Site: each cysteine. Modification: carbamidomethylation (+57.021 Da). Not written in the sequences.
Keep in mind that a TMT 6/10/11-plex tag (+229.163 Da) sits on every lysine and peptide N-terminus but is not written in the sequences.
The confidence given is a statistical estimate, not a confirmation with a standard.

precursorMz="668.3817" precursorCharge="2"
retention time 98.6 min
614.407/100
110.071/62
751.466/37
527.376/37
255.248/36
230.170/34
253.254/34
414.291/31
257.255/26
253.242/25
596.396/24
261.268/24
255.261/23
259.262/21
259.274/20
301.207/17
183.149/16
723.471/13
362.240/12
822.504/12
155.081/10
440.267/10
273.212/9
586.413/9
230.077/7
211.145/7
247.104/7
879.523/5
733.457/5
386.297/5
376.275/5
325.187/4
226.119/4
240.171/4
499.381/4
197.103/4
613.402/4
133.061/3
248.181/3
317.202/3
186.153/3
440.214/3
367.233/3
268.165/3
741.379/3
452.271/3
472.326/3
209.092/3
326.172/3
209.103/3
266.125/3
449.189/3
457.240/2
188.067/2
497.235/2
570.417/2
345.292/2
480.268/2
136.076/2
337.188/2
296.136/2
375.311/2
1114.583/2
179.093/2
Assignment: ALLSHAGPLNN - confident
Modifications: only the fixed ones | Chemical formula: C56[13C]4H99N16[15N]O17 | Monoisotopic mass: 1334.7509 Da | Mass error: -1.6 ppm | Cleavages seen: 9 of 10 | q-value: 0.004 | Organism: Mytilus galloprovincialis
Ion assignments:
614.407/100 [b4]
110.071/62 [Imm-H]
751.466/37 [b5]
527.376/37 [b3]
255.248/36 [n/a]
230.170/34 [intact tag]
253.254/34 [n/a]
414.291/31 [b2]
257.255/26 [n/a]
253.242/25 [n/a]
596.396/24 [b4-H2O]
261.268/24 [n/a]
255.261/23 [n/a]
259.262/21 [n/a]
259.274/20 [n/a]
301.207/17 [b1]
183.149/16 [int(PL-CO)]
723.471/13 [a5]
362.240/12 [n/a]
822.504/12 [b6]
155.081/10 [int(GP)]
440.267/10 [b7²⁺]
273.212/9 [a1]
586.413/9 [a4]
230.077/7 [y2-NH3]
211.145/7 [int(PL)]
247.104/7 [y2]
879.523/5 [b7]
733.457/5 [b5-H2O]
386.297/5 [a2]
376.275/5 [n/a]
325.187/4 [int(PLN)]
226.119/4 [int(AGP)]
240.171/4 [n/a]
499.381/4 [a3]
197.103/4 [n/a]
613.402/4 [n/a]
133.061/3 [y1]
248.181/3 [n/a]
317.202/3 [n/a]
186.153/3 [n/a]
440.214/3 [y4-NH3]
367.233/3 [b5-H2O²⁺]
268.165/3 [int(GPL)]
741.379/3 [n/a]
452.271/3 [n/a]
472.326/3 [n/a]
209.092/3 [n/a]
326.172/3 [n/a]
209.103/3 [int(HA)]
266.125/3 [int(HAG)]
449.189/3 [n/a]
457.240/2 [y4]
188.067/2 [n/a]
497.235/2 [y5-NH3]
570.417/2 [n/a]
345.292/2 [n/a]
480.268/2 [n/a]
136.076/2 [n/a]
337.188/2 [n/a]
296.136/2 [int(SHA)]
375.311/2 [n/a]
1114.583/2 [n/a]
179.093/2 [n/a]

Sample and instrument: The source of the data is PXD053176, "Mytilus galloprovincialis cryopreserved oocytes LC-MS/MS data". The sample was taken from Mytilus galloprovincialis. Recorded for this sample: material: oocytes; multiplexed conditions: seawater control, DMSO 1.5 M, ethylene glycol 1.5 M, each cryoprotectant with flash freezing or monitored slow freezing; fraction: 6. Proteins were subjected to digestion with trypsin. MS used: LTQ Orbitrap Elite.